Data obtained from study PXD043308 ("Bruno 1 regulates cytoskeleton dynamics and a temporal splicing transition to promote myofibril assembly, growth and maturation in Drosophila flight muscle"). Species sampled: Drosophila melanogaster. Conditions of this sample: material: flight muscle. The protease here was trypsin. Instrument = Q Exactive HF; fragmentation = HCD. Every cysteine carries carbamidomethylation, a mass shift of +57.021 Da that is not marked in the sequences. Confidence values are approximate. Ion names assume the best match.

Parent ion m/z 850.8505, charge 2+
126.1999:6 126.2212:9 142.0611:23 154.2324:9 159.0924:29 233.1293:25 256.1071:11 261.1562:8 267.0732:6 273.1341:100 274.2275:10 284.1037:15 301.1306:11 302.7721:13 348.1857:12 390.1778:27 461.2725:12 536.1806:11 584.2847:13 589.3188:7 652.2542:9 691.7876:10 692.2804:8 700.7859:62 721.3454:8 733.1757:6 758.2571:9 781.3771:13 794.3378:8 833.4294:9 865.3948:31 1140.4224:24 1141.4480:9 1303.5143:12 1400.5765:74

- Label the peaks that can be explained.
  y2 +NK: 261.1562
y5 +GEH: 584.2847
y6 +H: 721.3454
y8 +GS: 865.3948
y11 +YCD: 1303.5143
y12 +P: 1400.5765
y12²⁺: 700.7859
b2 +NW: 301.1306
b11²⁺: 652.2542
y12-H2O²⁺: 691.7876
y12-NH3²⁺: 692.2804
b2-NH3: 284.1037
a2: 273.1341
internal PYCD: 536.1806
imm W: 159.0924

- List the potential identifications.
  NWPYCDGSHGEHNK
Match probability: 0.99

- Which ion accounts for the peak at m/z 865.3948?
  m/z 865.3948 corresponds to y8, i.e. the last 8 residues (GSHGEHNK), charge 1+.

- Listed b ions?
  b2 and b11.